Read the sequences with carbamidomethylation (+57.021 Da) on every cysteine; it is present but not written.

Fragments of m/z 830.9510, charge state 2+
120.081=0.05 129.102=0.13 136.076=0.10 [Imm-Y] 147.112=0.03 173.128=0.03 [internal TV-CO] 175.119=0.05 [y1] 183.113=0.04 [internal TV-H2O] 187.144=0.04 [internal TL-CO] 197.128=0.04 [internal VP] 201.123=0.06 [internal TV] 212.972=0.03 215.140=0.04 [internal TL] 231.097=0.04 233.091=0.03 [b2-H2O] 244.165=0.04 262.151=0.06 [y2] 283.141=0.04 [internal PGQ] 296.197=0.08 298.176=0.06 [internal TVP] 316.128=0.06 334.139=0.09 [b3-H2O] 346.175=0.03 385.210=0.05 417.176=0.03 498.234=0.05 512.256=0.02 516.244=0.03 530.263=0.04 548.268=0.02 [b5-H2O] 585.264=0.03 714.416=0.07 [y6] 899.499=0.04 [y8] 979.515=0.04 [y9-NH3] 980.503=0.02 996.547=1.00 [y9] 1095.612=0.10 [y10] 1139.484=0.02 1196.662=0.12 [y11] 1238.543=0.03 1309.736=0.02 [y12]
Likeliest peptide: YSTLTVPGQPLLESR (confidence 0.99)
Molecular formula: C74H121N19O24; Theoretical neutral mass: 1659.8832 Da; Error: +2.6 ppm; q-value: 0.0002; Protein's organism: Dreissena polymorpha

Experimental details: This sample is of Dreissena polymorpha origin. Enzymatic digestion was performed using trypsin. MS instrument: Q Exactive HF.